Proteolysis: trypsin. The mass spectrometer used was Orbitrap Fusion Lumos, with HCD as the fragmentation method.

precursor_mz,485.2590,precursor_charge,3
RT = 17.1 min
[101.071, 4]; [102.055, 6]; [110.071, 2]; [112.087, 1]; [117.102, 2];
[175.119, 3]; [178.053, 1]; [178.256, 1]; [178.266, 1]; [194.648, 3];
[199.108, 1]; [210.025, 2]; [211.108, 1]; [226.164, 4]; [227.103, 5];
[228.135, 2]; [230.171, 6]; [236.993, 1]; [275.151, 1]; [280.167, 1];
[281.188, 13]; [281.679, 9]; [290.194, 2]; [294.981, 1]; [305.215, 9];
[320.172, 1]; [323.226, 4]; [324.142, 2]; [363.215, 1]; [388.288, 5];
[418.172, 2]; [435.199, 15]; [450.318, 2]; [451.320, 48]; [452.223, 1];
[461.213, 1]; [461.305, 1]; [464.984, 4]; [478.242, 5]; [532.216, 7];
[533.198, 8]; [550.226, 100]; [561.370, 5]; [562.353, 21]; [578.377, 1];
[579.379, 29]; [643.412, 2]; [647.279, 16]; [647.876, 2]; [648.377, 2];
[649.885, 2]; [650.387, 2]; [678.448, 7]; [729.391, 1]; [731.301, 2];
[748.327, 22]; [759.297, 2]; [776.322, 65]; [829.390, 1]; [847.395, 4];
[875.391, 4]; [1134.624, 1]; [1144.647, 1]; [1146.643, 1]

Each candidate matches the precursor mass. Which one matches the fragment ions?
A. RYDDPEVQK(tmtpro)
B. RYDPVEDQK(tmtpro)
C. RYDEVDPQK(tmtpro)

The answer is A, RYDDPEVQK(tmtpro).

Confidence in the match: confident
Marked peaks:
* 101.071 = Imm-Q
* 102.055 = Imm-E
* 112.087 = Imm-R-NH3
* 199.108 = internal PE-CO
* 226.164 = y1++
* 227.103 = internal PE
* 228.135 = internal VQ
* 281.679 = y2-NH3++
* 290.194 = y2++
* 305.215 = intact tag
* 320.172 = b2+
* 324.142 = b5++
* 418.172 = b3-NH3+
* 435.199 = b3+
* 451.320 = y1+
* 532.216 = b4-H2O+
* 533.198 = b4-NH3+
* 550.226 = b4+
* 561.370 = y2-H2O+
* 562.353 = y2-NH3+
* 579.379 = y2+
* 647.279 = b5+
* 678.448 = y3+
* 748.327 = a6+
* 759.297 = b6-NH3+
* 776.322 = b6+
* 847.395 = a7+
* 875.391 = b7+